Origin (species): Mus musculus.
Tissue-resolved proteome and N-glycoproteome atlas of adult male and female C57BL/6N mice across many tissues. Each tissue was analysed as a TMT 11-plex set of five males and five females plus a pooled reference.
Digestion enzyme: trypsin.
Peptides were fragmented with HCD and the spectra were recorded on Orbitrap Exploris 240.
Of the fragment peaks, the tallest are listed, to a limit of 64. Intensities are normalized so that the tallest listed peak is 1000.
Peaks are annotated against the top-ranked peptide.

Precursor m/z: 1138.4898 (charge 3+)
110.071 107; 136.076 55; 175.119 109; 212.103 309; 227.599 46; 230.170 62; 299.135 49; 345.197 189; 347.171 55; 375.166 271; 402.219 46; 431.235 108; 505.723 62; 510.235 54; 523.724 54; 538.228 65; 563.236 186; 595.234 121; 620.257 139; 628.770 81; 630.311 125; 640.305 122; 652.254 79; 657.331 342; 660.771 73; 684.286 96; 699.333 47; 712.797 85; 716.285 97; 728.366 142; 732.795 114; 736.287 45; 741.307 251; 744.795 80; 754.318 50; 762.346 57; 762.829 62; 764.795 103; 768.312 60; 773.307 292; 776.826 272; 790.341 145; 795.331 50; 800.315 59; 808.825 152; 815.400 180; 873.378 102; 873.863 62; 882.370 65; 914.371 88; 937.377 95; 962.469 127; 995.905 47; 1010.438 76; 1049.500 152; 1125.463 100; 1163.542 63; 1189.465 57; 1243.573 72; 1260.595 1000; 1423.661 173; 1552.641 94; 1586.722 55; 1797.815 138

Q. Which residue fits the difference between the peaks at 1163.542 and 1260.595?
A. The gap is 97.053, which matches proline (P), residue mass 97.053.

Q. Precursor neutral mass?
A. The calculation (m/z − 1.00728) × 3 returns 3412.448 Da.

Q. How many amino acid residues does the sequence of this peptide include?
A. It has 28 residues.

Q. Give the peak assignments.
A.
Imm-H: 110.071
Imm-Y: 136.076
y1: 175.119
int(PN): 212.103
intact tag: 230.170
int(PNS): 299.135
b1: 345.197
int(PNY): 375.166
b2: 402.219
y3: 431.235
int(PNYY): 538.228
b8++: 595.234
b4: 630.311
y5-NH3: 640.305
b9++: 652.254
y5: 657.331
b10++: 716.285
y6: 728.366
b11-NH3++: 736.287
b11++: 744.795
a5: 762.346
b12-NH3++: 764.795
b12++: 773.307
b5: 790.341
b13-NH3++: 800.315
b13++: 808.825
y7: 815.400
b6-CH4SO: 873.378
b15++: 914.371
b6: 937.377
y8: 962.469
b16++: 995.905
b7-CH4SO: 1010.438
y9: 1049.500
b8-CH4SO: 1125.463
y10: 1163.542
b8: 1189.465
y11-NH3: 1243.573
y11: 1260.595
y12: 1423.661
b13-CH4SO: 1552.641
y13: 1586.722
y15: 1797.815

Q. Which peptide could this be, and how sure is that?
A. [+229.1629]-DGPMC[+57.0215]M[+15.9949]HDNQGGAPNYYPNSFSAPEQQR, 0.99

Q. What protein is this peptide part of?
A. Catalase (Cat, P24270), residues 389 to 416.

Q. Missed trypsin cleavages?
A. No site was missed.

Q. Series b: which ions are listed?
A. b1, b2, b4, b5, b6, b8, b9, b10, b11, b12, b13, b15 and b16.

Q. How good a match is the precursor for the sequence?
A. Error -0.7 ppm vs. calculated m/z 1138.4906.